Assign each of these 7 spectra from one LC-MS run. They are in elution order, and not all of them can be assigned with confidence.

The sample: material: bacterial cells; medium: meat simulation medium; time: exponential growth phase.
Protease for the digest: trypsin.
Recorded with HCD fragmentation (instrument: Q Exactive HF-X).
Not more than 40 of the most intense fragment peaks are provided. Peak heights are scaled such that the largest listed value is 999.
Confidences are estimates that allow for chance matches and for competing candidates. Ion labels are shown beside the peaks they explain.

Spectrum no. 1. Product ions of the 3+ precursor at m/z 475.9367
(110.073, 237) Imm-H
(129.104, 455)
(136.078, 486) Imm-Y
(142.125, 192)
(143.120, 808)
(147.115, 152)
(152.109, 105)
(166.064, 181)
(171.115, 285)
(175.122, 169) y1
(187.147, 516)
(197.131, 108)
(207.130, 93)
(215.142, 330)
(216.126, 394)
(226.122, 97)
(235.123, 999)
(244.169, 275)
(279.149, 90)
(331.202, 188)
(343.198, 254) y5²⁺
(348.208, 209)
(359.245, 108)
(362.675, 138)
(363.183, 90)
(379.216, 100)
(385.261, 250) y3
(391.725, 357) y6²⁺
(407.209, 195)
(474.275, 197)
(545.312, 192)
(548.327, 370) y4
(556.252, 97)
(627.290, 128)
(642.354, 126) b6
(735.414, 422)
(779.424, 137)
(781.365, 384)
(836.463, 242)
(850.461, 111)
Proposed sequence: KLAVDDPHYPLR as its M+2 isotope
How sure: 90%
Alternatives: none found
Modified residues: none
Calculated monoisotopic mass: 1422.7619 Da
Stretches of unproven order: K1-D6, P10-L11

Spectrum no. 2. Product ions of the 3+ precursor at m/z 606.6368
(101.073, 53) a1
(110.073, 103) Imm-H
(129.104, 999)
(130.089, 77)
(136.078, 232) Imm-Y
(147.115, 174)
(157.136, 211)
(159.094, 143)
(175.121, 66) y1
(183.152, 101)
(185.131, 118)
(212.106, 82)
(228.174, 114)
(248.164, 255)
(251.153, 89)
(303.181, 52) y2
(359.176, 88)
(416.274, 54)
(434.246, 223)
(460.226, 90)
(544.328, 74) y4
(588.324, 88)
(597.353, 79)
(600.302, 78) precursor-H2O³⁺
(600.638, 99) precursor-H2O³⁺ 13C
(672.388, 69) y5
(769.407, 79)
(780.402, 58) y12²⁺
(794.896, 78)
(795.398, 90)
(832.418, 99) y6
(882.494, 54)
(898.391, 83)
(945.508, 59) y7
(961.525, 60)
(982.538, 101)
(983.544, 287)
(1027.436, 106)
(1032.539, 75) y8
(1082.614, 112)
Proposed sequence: QEYINHSLC[+57.0215]QQLQR as its M+1 isotope
How sure: 70%
Alternatives: Q[+0.9840]EYINHSLC[+57.0215]QQLQR (prob. 25%)
The 1 Da shift has two readings: isotope or deamidation.

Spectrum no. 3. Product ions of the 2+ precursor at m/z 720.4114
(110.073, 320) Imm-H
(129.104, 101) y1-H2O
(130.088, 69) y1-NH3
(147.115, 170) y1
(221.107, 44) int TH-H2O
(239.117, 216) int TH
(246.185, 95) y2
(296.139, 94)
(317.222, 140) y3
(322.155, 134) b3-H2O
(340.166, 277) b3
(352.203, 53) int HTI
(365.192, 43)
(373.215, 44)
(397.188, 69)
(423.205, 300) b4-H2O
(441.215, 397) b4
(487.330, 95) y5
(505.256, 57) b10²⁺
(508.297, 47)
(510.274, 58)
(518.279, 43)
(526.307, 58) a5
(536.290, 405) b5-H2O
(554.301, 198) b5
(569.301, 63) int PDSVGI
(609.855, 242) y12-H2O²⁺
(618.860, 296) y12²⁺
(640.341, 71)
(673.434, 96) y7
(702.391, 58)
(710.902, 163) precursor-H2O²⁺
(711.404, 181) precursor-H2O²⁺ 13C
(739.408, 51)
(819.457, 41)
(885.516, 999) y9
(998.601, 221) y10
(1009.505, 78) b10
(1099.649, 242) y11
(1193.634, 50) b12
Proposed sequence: TTHTIPDSVGIAVK as its M+1 isotope
How sure: 99%
Alternatives: none found
Modified residues: none
Calculated monoisotopic mass: 1437.7827 Da
Species: Carnobacterium divergens
Stretches of unproven order: P6-D7, S8-V9

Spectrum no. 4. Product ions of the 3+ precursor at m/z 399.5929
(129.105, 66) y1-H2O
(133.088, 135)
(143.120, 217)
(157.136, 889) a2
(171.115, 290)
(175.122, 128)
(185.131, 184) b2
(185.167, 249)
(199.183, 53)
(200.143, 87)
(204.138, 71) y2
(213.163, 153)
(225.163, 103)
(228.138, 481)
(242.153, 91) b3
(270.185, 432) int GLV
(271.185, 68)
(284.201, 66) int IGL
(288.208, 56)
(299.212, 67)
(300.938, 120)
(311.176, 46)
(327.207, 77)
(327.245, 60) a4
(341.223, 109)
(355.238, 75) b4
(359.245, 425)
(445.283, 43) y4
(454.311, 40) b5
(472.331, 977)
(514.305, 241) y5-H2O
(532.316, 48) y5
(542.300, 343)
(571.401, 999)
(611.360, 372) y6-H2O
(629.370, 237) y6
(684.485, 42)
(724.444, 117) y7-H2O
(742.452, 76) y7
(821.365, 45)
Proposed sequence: AIGLVLPSLQGK as its M+1 isotope
How sure: 99%
Alternatives: none found
Modified residues: none
Calculated monoisotopic mass: 1194.7336 Da
Species: Carnobacterium divergens
Stretches of unproven order: A1-I2, L9-Q10, G11-K12

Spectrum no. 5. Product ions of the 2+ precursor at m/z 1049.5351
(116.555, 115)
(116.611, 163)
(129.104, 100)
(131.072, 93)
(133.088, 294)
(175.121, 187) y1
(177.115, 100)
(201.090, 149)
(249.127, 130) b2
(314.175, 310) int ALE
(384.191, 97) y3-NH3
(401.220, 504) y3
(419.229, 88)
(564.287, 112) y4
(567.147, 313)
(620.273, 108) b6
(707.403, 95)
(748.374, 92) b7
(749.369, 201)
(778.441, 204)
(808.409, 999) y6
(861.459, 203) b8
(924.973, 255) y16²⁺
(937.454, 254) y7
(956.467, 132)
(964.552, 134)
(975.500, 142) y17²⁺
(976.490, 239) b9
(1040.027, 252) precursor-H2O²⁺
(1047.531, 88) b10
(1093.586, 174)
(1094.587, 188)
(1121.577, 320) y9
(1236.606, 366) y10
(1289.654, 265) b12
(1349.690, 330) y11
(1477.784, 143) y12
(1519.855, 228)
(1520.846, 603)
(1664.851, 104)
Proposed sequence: FTGQGEKLDALEPFYPER as its M+1 isotope
How sure: 99%
Alternatives: none found
Modified residues: none
Calculated monoisotopic mass: 2096.0215 Da
Species: Carnobacterium divergens
Stretches of unproven order: G3-E6, P13-F14, P16-E17

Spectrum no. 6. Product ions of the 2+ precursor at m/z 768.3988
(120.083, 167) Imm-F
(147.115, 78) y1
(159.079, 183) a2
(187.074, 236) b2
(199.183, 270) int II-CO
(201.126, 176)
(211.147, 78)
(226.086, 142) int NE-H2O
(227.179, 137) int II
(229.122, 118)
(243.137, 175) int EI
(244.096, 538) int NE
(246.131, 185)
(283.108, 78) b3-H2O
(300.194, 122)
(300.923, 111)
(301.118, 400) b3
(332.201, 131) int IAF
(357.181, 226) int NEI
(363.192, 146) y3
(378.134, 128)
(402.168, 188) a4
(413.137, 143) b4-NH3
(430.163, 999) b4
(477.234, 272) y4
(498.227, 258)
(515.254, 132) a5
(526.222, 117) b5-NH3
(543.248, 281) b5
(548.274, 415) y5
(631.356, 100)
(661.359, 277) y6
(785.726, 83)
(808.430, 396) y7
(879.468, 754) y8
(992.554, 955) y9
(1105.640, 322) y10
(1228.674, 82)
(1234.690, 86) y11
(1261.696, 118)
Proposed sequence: DANEIIAFIANSEK as its M+1 isotope
How sure: 99%
Alternatives: none found
Modified residues: none
Calculated monoisotopic mass: 1533.7675 Da
Species: Carnobacterium divergens
Stretches of unproven order: D1-A2, S12-E13

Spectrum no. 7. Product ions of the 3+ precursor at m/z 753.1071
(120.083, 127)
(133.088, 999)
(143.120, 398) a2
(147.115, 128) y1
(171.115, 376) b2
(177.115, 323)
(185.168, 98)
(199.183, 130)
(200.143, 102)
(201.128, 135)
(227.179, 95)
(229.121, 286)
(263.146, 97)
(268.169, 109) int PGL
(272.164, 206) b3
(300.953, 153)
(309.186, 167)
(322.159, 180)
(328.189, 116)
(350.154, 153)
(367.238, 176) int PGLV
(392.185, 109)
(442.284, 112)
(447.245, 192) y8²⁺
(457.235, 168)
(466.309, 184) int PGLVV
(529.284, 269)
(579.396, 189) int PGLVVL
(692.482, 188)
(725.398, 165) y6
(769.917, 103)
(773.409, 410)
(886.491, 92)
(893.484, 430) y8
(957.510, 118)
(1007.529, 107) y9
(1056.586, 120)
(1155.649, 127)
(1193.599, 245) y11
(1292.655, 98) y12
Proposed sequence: GITPGLVVLLVGENPASQTYVK as its M+2 isotope
How sure: 90%
Alternatives: none found
Modified residues: none
Calculated monoisotopic mass: 2254.2573 Da
Stretches of unproven order: G1-I2, P4-L10, G12-E13, P15-A16, S17-V21